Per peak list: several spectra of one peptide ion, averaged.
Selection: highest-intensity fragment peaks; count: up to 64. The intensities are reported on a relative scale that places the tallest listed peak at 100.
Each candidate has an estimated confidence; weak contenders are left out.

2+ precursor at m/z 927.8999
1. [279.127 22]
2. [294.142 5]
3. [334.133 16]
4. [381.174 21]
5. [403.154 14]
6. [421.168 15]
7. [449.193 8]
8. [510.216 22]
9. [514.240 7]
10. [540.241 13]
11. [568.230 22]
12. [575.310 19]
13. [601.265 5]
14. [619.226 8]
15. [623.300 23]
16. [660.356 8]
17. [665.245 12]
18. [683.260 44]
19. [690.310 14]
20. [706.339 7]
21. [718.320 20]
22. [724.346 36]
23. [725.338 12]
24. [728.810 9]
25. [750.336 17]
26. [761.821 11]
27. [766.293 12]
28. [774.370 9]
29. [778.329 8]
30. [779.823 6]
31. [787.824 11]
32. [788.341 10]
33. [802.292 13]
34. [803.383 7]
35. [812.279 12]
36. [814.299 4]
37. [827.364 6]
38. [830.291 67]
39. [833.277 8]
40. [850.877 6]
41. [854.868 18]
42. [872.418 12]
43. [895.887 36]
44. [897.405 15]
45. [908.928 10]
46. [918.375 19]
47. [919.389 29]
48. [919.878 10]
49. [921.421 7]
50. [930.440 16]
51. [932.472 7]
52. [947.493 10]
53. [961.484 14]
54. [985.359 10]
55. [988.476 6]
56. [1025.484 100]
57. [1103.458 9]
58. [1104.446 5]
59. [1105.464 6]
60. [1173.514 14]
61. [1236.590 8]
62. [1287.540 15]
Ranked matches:
#1 FADSFDM[Oxidation]PGFTLESM[Oxidation]K: 0.99
Modifications: oxidation on M7 and oxidation on M15; Monoisotopic mass: 1853.7852 Da; Cleavages seen: 10 of 15; Order not fixed by the main ion series: F1-D3, P8-F10, M15-K16
Labelled peaks:
1. [279.127 22] <n/a>
2. [294.142 5] <y2>
3. [334.133 16] <b3>
4. [381.174 21] <y3>
5. [403.154 14] <b4-H2O>
6. [421.168 15] <b4>
7. [449.193 8] <n/a>
8. [510.216 22] <y4>
9. [514.240 7] <n/a>
10. [540.241 13] <a5>
11. [568.230 22] <b5>
12. [575.310 19] <n/a>
13. [601.265 5] <n/a>
14. [619.226 8] <n/a>
15. [623.300 23] <y5>
16. [660.356 8] <y6-CH4SO>
17. [665.245 12] <b6-H2O>
18. [683.260 44] <b6>
19. [690.310 14] <n/a>
20. [706.339 7] <y6-H2O>
21. [718.320 20] <n/a>
22. [724.346 36] <y6>
23. [725.338 12] <y6 iso1>
24. [728.810 9] <n/a>
25. [750.336 17] <n/a>
26. [761.821 11] <n/a>
27. [766.293 12] <b7-CH4SO>
28. [774.370 9] <n/a>
29. [778.329 8] <n/a>
30. [779.823 6] <n/a>
31. [787.824 11] <n/a>
32. [788.341 10] <n/a>
33. [802.292 13] <a7>
34. [803.383 7] <n/a>
35. [812.279 12] <b7-H2O>
36. [814.299 4] <n/a>
37. [827.364 6] <n/a>
38. [830.291 67] <b7>
39. [833.277 8] <n/a>
40. [850.877 6] <n/a>
41. [854.868 18] <n/a>
42. [872.418 12] <n/a>
43. [895.887 36] <prec-CH4SO 2+>
44. [897.405 15] <n/a>
45. [908.928 10] <n/a>
46. [918.375 19] <n/a>
47. [919.389 29] <prec-NH3 2+>
48. [919.878 10] <prec-NH3 2+ iso1>
49. [921.421 7] <n/a>
50. [930.440 16] <n/a>
51. [932.472 7] <n/a>
52. [947.493 10] <n/a>
53. [961.484 14] <y9-CH4SO>
54. [985.359 10] <n/a>
55. [988.476 6] <n/a>
56. [1025.484 100] <y9>
57. [1103.458 9] <n/a>
58. [1104.446 5] <n/a>
59. [1105.464 6] <n/a>
60. [1173.514 14] <n/a>
61. [1236.590 8] <n/a>
62. [1287.540 15] <y11>

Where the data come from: Sampled organism(s): Zea mays. The fragments were produced by CID.